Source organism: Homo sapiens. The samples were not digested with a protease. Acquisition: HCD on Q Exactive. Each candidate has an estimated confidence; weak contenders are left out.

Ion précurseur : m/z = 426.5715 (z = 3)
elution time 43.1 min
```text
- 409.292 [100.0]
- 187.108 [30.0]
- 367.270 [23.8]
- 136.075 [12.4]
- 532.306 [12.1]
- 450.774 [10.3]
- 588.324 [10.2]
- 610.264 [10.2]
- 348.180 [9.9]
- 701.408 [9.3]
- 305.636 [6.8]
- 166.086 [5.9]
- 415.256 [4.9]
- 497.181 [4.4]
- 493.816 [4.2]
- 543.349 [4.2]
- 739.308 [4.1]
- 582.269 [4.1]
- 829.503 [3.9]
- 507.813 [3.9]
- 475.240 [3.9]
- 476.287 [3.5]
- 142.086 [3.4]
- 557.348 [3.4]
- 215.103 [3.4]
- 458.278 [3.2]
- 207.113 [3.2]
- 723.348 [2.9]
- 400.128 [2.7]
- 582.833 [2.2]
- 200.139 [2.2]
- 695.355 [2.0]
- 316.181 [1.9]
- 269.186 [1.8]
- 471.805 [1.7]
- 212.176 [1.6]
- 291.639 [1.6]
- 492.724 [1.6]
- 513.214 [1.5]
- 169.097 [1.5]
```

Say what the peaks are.
* 187.11 = a2
* 136.08 = imm(Y)
* 532.31 = y8(2+)
* 450.77 = y7(2+)
* 588.32 = y4
* 701.41 = y5
* 415.26 = y6(2+)
* 829.50 = y6
* 475.24 = y3
* 476.29 = internal-YAKL
* 215.10 = b2

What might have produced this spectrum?
DVYAKLLHRY, 0.99

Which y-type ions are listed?
y3, y4, y5, y6, y7 and y8.

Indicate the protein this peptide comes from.
F-box only protein 31 (FBXO31, Q5XUX0), residues 133 to 142.

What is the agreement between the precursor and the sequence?
We calculate m/z 426.5715, so the error is -0.1 ppm.

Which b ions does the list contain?
b2.